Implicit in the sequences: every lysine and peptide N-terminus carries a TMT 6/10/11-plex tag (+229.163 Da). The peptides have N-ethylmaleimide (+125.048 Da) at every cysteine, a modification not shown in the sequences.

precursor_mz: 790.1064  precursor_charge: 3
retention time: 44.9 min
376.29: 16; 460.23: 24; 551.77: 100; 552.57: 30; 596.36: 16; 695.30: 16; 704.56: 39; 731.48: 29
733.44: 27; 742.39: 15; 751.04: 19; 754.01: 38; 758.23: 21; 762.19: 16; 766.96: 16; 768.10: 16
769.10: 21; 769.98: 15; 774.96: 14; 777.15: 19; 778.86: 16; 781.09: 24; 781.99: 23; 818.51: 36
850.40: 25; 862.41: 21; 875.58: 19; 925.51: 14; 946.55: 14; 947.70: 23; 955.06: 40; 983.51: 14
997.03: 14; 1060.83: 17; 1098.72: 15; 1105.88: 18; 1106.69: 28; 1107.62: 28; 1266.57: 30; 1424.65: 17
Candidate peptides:
1. DDGKLDFSAVENGSVK - 0.99
Modified residues: only the fixed ones
Error: +3.5 ppm
Share of listed intensity explained: 47%
Bonds covered: 8 of 15
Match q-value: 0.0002
Taxon: Mus musculus
Observed mass: 2367.297 Da
Stretches of unproven order: D1-D2, G3-D6, F7-A9, G13-S14
Assignments: 376.29: y1, 460.23: b2, 551.77: b6^2+, 695.30: b9-H2O^2+, 704.56: b9^2+, 733.44: y5, 754.01: b10^2+, 818.51: b11^2+, 862.41: y6, 875.58: b12^2+, 947.70: b14^2+, 955.06: y14^2+, 997.03: b15^2+, 1266.57: y10

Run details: The sample was sourced from Mus musculus. The sample was digested using trypsin. The instrument was LTQ Orbitrap Velos, and the fragmentation method was CID. Fragment tolerance: 0.5 m/z.